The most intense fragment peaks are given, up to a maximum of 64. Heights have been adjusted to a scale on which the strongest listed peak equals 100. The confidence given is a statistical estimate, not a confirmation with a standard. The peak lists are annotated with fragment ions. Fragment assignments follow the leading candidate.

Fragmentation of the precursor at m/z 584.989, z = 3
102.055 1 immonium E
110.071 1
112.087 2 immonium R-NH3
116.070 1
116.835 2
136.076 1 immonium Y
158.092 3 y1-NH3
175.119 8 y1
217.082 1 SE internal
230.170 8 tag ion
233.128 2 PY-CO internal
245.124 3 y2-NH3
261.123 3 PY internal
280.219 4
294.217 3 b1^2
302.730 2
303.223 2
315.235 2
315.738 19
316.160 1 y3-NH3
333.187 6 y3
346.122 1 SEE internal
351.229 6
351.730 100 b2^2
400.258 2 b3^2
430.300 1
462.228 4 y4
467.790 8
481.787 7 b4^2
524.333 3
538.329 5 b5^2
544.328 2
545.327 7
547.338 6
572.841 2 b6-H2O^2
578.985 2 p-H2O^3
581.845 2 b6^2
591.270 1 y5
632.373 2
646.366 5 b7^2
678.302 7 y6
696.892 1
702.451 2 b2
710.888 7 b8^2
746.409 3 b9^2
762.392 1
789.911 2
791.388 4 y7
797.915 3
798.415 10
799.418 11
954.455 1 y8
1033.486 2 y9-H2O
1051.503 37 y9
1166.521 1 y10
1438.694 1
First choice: [+229.1629]-K[+229.1629]DPYISEEASR (very strong, 99%)
Mods: a TMT 6/10/11-plex tag on the N-terminus and a TMT 6/10/11-plex tag on K1
Elemental formula: C71[13C]8H127N17[15N]2O25
Intensity explained: 71%
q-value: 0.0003
Source protein: Zona occludens protein 1 (TJP1, A0A8V1A0B4)
Neutral mass: 1751.945 Da
Order not shown by the fragments: none

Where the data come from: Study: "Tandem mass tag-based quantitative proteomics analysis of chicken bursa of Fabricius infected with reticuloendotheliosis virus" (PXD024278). Sample species: Gallus gallus. Recorded for this sample: strain: specific-pathogen-free chicken; material: bursa of Fabricius; fraction: 5. The enzyme used for digestion was trypsin. How were the spectra acquired? On Q Exactive Plus, using HCD.